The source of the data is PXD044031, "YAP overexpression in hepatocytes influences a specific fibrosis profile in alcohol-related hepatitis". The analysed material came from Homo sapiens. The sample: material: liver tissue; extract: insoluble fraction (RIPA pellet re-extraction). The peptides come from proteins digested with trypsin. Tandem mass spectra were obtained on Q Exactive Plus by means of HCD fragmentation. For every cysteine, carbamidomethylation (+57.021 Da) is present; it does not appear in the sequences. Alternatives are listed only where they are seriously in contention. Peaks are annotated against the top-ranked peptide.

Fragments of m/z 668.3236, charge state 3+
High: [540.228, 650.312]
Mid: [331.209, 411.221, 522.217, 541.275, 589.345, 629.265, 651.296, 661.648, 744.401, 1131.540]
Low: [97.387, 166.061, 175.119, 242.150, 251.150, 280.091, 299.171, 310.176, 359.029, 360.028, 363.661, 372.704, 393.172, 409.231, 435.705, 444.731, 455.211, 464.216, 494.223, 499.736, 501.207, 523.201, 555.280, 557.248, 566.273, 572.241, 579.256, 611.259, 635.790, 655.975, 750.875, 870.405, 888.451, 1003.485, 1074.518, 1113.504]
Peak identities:
175.12	y1 +R
888.45	b11
1003.49	b12 +D
1074.52	b13 +A
1131.54	b14 +G
Candidate peptides:
#1 PGTPGPVGAPGDAGQRGDPGSR - toss-up